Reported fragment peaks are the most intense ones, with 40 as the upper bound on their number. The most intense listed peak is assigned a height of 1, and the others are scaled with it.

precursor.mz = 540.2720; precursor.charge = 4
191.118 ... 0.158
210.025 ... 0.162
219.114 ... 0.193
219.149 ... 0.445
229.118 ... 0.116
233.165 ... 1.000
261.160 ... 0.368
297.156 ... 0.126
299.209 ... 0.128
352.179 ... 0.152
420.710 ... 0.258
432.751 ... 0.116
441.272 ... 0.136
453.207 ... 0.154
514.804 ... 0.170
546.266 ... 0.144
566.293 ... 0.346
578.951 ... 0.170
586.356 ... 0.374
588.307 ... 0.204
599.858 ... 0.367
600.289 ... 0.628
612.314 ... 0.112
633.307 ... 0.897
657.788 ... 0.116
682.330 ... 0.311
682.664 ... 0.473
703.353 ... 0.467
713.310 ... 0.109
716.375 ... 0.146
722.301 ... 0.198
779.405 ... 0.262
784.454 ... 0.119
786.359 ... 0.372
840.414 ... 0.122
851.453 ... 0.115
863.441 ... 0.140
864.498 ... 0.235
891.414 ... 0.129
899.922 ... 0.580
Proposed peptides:
* IFVGGIKEDTEEHHLRDY [low, 50%]
* LFVGGIKEDTEEHHLRDY [low, 50%]
Neutral mass: 2157.059 Da
What each peak is for the leading candidate:
* 453.207 = y3
* 566.293 = y4
* 703.353 = y5
* 352.179 = y5^2+
* 840.414 = y6
* 420.710 = y6^2+
* 657.788 = y10^2+
* 786.359 = y12^2+
* 899.922 = y15^2+
* 600.289 = y15^3+
* 633.307 = y16^3+
* 682.330 = y17^3+
* 261.160 = b2
* 713.310 = y11-18^2+
* 891.414 = y15-17^2+
* 233.165 = a2
* 299.209 = GIK internal
* 682.664 = y17^3+ isotope

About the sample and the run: The sample comes from Homo sapiens. Tandem mass spectra were obtained by HCD.